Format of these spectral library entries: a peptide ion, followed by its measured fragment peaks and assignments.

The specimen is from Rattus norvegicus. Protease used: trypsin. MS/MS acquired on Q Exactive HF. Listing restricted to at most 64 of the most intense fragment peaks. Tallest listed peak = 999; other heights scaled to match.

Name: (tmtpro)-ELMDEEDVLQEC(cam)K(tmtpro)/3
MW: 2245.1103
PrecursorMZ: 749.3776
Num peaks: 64
110.0712 28
120.0808 34
187.1077 27
217.1336 52
227.0663 31 int DE-H2O
230.1703 46
233.1803 38
241.0820 47 int EE-H2O
242.1500 66 int LQ
245.0769 135 int DE
245.1285 26
258.1085 36 int QE
259.0926 23 int EE
262.1552 24
305.2145 72 tag ion
323.2253 67
356.1089 59 int DEE-H2O
373.1872 64
374.1196 65 int DEE
388.2884 46
434.2570 120 b(1)
451.3201 280 y(1)
452.2828 90
471.1359 36
489.1466 65 int DEED
547.3412 194 b(2)
565.3673 99
610.3487 24
611.3508 473 y(2)
634.3887 83
646.3845 35
652.3992 90
678.3819 404 b(3)
722.3833 71 y(3)-H2O
740.3937 369 y(3)
752.4639 42
762.4471 82
780.4579 292
793.4087 435 b(4)
850.4408 115 y(4)-H2O
851.4254 167 y(4)-NH3
868.4488 206 y(4)
922.4512 300 b(5)
946.4999 32
981.5361 104 y(5)
1024.5800 36
1051.4940 118 b(6)
1148.5112 42 b(7)-H2O
1166.5210 999 b(7)
1237.5945 35 a(8)
1265.5905 221 b(8)
1337.7802 46
1378.6735 55 b(9)
1406.7614 34
1436.8513 37
1476.7953 30
1480.8094 41
1497.7919 91
1565.8933 44
1578.8724 27
1636.9308 133
1735.9980 59
1847.0356 35
1864.0602 30
Certainty: very strong

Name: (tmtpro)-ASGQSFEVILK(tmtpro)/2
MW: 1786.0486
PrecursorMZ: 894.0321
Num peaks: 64
110.0713 24
120.0808 41 immonium F
138.0550 14
179.1697 12
230.1703 72
232.1770 23
233.1804 57
305.2147 77 tag ion
323.2252 51
348.2570 50 a(1)
376.2518 119 b(1)
388.2890 27
434.2573 20
451.3202 245 y(1)
463.2840 53 b(2)
520.3052 34 b(3)
564.4044 192 y(2)
620.3693 28 a(4)
648.3641 109 b(4)
677.4888 159 y(3)
717.3845 33 b(5)-H2O
731.3900 15
735.3339 13
735.3958 99 b(5)
776.5570 88 y(4)
854.4698 33 a(6)
864.4522 40 b(6)-H2O
882.4651 81 b(6)
905.6000 58 y(5)
950.4402 19
954.4509 14
983.5112 33 a(7)
994.4872 12 b(7)-NH3
1011.5074 315 b(7)
1052.6687 44 y(6)
1063.5212 19
1067.5375 21
1082.5822 36 a(8)
1092.5615 17 b(8)-H2O
1110.5762 319 b(8)
1139.7009 65 y(7)
1176.6104 14
1180.6234 24
1195.6672 15 a(9)
1223.6609 245 b(9)
1324.7858 28 y(9)
1336.7454 113 b(10)
1400.7725 12
1412.8177 52
1415.7448 42
1450.7192 22
1483.8553 31
1512.7964 61
1555.8923 33
1558.8988 27
1608.9113 28
1609.8484 65
1610.9037 13
1612.9233 45
1626.9250 298
1630.9387 461
1769.0476 49
1771.0370 22
1787.0583 999 parent
Certainty: very strong